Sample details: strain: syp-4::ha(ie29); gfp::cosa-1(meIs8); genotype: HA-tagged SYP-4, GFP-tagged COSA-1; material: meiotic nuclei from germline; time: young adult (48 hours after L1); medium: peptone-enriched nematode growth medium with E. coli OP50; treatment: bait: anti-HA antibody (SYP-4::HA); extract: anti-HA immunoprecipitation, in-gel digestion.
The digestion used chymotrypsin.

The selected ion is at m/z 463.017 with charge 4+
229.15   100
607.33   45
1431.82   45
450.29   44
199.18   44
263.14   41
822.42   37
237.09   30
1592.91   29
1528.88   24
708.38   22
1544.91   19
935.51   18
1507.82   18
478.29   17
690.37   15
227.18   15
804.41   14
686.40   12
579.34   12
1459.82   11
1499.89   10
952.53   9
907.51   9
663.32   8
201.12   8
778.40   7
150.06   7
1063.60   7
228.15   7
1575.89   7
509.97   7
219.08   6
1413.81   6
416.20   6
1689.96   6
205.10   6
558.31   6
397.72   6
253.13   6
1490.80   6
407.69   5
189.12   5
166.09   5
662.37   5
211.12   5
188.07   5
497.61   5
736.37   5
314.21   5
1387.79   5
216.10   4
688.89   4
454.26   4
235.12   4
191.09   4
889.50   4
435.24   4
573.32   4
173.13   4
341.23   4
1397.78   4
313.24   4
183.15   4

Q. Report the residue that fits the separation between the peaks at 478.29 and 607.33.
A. The difference is 129.04, which corresponds to glutamate (E), residue mass 129.04.

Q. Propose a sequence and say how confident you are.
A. ARIHETNLKKQGMLPL 99%

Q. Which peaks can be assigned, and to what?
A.
- y(2) +PL, 229.15
- b(2) +AR, 228.15
- b(3) +I, 341.23
- b(4) +H, 478.29
- b(5) +E, 607.33
- b(6) +T, 708.38
- b(7) +N, 822.42
- b(8) +L, 935.51
- b(9) +K, 1063.60
- b(12)^2 +KQG, 688.89
- b(13) +M, 1507.82
- b(15)^3 +LP, 573.32
- b(2)-NH3, 211.12
- b(6)-H2O, 690.37
- b(7)-H2O, 804.41
- b(13)-NH3, 1490.80
- a(3), 313.24
- a(4), 450.29
- a(5), 579.34
- a(8), 907.51

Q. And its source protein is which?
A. Probable aconitate hydratase, mitochondrial (aco-2, P34455), residues 686 to 701.

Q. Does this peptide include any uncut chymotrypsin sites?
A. 1 skipped, after L8.

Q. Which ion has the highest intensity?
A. The annotation at m/z 229.15 is y(2), which stands for the last 2 residues (PL), charge 1+.